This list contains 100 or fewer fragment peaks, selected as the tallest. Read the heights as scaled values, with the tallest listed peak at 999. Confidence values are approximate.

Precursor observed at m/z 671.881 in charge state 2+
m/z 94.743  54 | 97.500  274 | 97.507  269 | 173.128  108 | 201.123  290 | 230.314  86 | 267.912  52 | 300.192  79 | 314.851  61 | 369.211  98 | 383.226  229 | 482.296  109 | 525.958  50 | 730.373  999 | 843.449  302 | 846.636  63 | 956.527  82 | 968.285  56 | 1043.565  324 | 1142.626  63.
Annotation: 730.373 [y6], 1043.565 [y9], 843.449 [y7], 201.123 [b2], 482.296 [b5-H2O], 173.128 [a2], 369.211 [b4-H2O], 956.527 [y8], 300.192 [b3], 1142.626 [y10]
Candidates, best first:
  SLVSLIPDETLR, 0.90
Formula: C59H103N15O20; Calculated monoisotopic mass: 1341.7504 Da; Bonds covered: 5 of 11; Neutral mass: 1341.747 Da; Order taken from the database: S1-L2, P7-R12

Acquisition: Recorded for this sample: organism: Tityus metuendus; material: crude soluble venom; extract: multi-enzymatic limited digestion (trypsin, Glu-C, chymotrypsin); method: nanoLC-MS/MS, Q Exactive Plus, positive mode, DDA Top12. Fragmented by HCD.